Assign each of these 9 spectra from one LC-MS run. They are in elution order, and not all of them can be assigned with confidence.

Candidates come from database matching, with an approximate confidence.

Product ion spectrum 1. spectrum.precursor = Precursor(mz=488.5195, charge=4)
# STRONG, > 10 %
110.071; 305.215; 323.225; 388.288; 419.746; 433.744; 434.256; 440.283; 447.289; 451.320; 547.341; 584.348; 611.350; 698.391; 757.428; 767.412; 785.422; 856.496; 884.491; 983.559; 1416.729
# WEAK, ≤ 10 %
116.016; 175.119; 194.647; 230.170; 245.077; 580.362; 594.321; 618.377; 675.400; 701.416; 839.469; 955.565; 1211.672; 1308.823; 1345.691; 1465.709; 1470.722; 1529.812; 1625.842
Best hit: [+304.2071]-AAHNSVVIDEC[+57.0215]K[+304.2071]
Confidence in the match: almost certain, 99%
Runners-up: -
Modifications: a TMTpro tag on the N-terminus, carbamidomethylation on C11 and a TMTpro tag on K12
Precursor error: -0.0 ppm
Intensity explained: 76%
Cleavages seen: 9 of 11
Ions assigned: 451.32 y1, 611.35 y2, 447.29 b2, 584.35 b3, 698.39 b4, 785.42 b5, 884.49 b6, 983.56 b7, 1211.67 b9, 594.32 y2-NH3, 767.41 b5-H2O, 433.74 b6-H2O²⁺, 757.43 a5, 856.50 a6, 955.57 a7, 245.08 DE internal, 110.07 immonium H, 305.22 intact tag

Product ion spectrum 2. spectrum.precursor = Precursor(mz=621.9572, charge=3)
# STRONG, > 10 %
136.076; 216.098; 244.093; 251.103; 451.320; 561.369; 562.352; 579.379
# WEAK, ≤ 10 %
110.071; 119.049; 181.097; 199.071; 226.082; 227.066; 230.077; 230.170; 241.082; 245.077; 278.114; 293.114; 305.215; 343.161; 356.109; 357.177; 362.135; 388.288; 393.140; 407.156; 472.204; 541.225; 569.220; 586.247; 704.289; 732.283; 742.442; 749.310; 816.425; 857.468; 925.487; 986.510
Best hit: NEIDNYEEDYQK[+304.2071]
Confidence in the match: almost certain, 99%
Runners-up: -
Modifications: a TMTpro tag on K12
Precursor error: +0.1 ppm
Intensity explained: 86%
Cleavages seen: 10 of 11
Taxon: Rattus norvegicus
Ions assigned: 451.32 y1, 579.38 y2, 742.44 y3, 857.47 y4, 986.51 y5, 244.09 b2, 357.18 b3, 472.20 b4, 586.25 b5, 749.31 b6, 561.37 y2-H2O, 562.35 y2-NH3, 226.08 b2-H2O, 227.07 b2-NH3, 569.22 b5-NH3, 732.28 b6-NH3, 216.10 a2, 230.08 DN internal, 245.08 ED internal, 278.11 NY internal, 293.11 YE internal, 343.16 IDN internal, 393.14 DNY internal, 407.16 NYE internal, 136.08 immonium Y, 305.22 intact tag

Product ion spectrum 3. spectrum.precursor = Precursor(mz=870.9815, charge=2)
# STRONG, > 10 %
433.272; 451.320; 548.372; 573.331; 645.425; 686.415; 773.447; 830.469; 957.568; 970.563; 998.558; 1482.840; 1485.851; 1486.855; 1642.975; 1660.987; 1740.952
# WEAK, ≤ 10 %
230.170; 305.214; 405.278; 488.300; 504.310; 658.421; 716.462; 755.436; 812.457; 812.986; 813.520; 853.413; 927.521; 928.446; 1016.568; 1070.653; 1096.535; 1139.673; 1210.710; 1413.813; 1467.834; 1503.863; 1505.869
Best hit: [+304.2071]-QAS[+79.9663]ISGPAPPK[+304.2071]
Confidence in the match: almost certain, 99%
Runners-up: -
Modifications: a TMTpro tag on the N-terminus, phosphorylation on S3 and a TMTpro tag on K11
Precursor error: +0.9 ppm
Intensity explained: 58%
Cleavages seen: 9 of 10
Ions assigned: 451.32 y1, 548.37 y2, 645.43 y3, 716.46 y4, 813.52 y5, 957.57 y7, 1070.65 y8, 433.27 b1, 504.31 b2, 928.45 b6, 1096.54 b8, 1139.67 y9-H3PO4, 1210.71 y10-H3PO4, 573.33 b3-H3PO4, 686.42 b4-H3PO4, 773.45 b5-H3PO4, 853.41 b5-H2O, 830.47 b6-H3PO4, 927.52 b7-H3PO4, 998.56 b8-H3PO4, 405.28 a1, 1740.95 p, 305.21 intact tag

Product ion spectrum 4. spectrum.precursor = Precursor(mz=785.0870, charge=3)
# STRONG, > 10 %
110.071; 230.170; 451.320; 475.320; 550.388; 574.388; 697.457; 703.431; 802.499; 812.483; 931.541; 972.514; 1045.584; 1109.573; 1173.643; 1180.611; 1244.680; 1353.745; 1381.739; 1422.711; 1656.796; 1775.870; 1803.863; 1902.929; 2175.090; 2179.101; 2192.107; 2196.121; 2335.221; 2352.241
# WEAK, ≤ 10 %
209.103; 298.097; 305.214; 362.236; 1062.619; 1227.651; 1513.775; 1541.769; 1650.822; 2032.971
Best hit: [+304.2071]-GIVEVENQAHC[+57.0215]DFVK[+304.2071]
Confidence in the match: almost certain, 99%
Runners-up: -
Modifications: a TMTpro tag on the N-terminus, carbamidomethylation on C11 and a TMTpro tag on K15
Precursor error: -0.1 ppm
Intensity explained: 75%
Cleavages seen: 14 of 14
Ions assigned: 451.32 y1, 550.39 y2, 697.46 y3, 812.48 y4, 972.51 y5, 1109.57 y6, 1180.61 y7, 1422.71 y9, 1650.82 y11, 362.24 b1, 475.32 b2, 574.39 b3, 703.43 b4, 802.50 b5, 931.54 b6, 1045.58 b7, 1173.64 b8, 1244.68 b9, 1381.74 b10, 1541.77 b11, 1656.80 b12, 1803.86 b13, 1902.93 b14, 1227.65 b9-NH3, 1353.75 a10, 1513.78 a11, 1775.87 a13, 209.10 AH internal, 298.10 HC[+57.0215] internal, 110.07 immonium H, 305.21 intact tag

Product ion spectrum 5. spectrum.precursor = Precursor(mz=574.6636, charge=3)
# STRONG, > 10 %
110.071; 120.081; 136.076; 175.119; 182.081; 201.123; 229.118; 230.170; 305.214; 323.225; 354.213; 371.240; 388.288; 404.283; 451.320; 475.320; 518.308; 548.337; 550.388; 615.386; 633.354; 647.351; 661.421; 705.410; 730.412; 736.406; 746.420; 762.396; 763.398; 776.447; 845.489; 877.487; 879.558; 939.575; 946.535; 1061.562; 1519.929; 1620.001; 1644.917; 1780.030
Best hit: DK[+304.2071]LDTVVEFPVR
Confidence in the match: almost certain, 99%
Runners-up: -
Modifications: a TMTpro tag on K2
Precursor error: +0.3 ppm
Intensity explained: 40%
Cleavages seen: 9 of 11
Ions assigned: 175.12 y1, 371.24 y3, 518.31 y4, 647.35 y5, 746.42 y6, 845.49 y7, 946.54 y8, 1061.56 y9, 548.34 b2, 661.42 b3, 776.45 b4, 877.49 b5, 354.21 y3-NH3, 120.08 immonium F, 305.21 intact tag

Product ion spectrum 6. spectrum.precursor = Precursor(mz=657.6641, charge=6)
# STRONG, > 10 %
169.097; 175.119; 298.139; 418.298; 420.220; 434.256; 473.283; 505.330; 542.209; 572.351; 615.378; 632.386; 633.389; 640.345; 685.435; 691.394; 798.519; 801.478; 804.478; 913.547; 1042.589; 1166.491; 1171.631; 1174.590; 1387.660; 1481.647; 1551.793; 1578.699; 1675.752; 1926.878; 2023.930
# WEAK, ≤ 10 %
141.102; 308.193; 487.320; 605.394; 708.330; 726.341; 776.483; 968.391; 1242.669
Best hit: unidentified

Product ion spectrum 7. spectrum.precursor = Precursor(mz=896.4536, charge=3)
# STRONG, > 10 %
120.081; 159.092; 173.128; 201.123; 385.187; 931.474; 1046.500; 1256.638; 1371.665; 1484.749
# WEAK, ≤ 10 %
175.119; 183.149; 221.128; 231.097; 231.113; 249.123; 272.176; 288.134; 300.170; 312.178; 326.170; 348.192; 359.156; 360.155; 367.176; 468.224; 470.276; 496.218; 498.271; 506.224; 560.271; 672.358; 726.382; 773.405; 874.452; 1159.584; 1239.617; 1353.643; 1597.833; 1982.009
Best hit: TVFTEQPTWIIDPIDGTTNFVHR
Confidence in the match: almost certain, 99%
Runners-up: -
Modifications: none
Precursor error: -0.1 ppm
Intensity explained: 95%
Cleavages seen: 15 of 22
Taxon: Rattus norvegicus
Ions assigned: 175.12 y1, 312.18 y2, 672.36 y5, 773.41 y6, 874.45 y7, 931.47 y8, 1046.50 y9, 1159.58 y10, 1256.64 y11, 1371.67 y12, 1484.75 y13, 1597.83 y14, 1982.01 y17, 201.12 b2, 348.19 b3, 1239.62 y11-NH3, 1353.64 y12-H2O, 560.27 b5-H2O, 173.13 a2, 221.13 FT-CO internal, 231.10 TE internal, 231.11 FT-H2O internal, 249.12 FT internal, 272.18 WI-CO internal, 288.13 TW internal, 300.17 WI internal, 326.17 IDP internal, 359.16 TEQ internal, 367.18 PTW-H2O internal, 385.19 PTW internal, 498.27 PTWI internal, 506.22 FTEQ internal, 726.38 PTWIID internal, 120.08 immonium F, 159.09 immonium W

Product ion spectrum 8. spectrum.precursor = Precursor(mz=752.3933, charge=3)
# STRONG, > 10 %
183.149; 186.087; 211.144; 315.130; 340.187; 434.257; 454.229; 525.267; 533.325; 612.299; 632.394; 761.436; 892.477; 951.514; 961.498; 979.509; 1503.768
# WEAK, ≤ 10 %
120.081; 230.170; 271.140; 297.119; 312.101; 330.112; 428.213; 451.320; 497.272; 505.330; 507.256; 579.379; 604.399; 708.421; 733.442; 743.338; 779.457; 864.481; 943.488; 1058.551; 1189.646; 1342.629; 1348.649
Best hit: VNGIWALMNMAFQAEQK[+304.2071]
Confidence in the match: more likely than not, 80%
Runners-up: -
Ions assigned: 451.32 y1, 579.38 y2, 708.42 y3, 779.46 y4, 271.14 b3, 1348.65 b12, 120.08 immonium F

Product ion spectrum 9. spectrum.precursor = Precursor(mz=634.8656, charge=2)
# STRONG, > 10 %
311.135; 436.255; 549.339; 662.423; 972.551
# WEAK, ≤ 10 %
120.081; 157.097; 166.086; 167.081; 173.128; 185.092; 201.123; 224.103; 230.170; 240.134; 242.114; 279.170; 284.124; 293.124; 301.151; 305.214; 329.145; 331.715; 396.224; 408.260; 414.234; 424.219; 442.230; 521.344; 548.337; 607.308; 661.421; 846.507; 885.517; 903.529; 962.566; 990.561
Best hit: [+304.2071]-MLLPSGSLF
Confidence in the match: almost certain, 99%
Runners-up: -
Modifications: a TMTpro tag on the N-terminus
Precursor error: -0.3 ppm
Intensity explained: 87%
Cleavages seen: 7 of 8
Ions assigned: 166.09 y1, 279.17 y2, 607.31 y6, 436.26 b1, 549.34 b2, 662.42 b3, 846.51 b5, 903.53 b6, 990.56 b7, 885.52 b6-H2O, 972.55 b7-H2O, 408.26 a1, 521.34 a2, 962.57 a7, 157.10 PS-CO internal, 167.08 PS-H2O internal, 173.13 SL-CO internal, 185.09 PS internal, 201.12 SL internal, 224.10 PSG-H2O internal, 242.11 PSG internal, 329.15 PSGS internal, 442.23 PSGSL internal, 120.08 immonium F, 305.21 intact tag

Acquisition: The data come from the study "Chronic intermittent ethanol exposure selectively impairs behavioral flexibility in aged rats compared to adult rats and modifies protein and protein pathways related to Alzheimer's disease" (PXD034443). In terms of species, the sample is from Rattus norvegicus. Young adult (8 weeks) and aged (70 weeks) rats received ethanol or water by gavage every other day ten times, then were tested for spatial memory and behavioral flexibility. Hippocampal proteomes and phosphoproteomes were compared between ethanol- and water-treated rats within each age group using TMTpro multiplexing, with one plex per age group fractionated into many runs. Experimental condition: material: hippocampus; time: young adult (8 weeks old at start); tmt mix: ethanol gavage and water gavage rats; fraction: 20. Proteins were cut into peptides with trypsin. Acquisition was done on Q Exactive HF.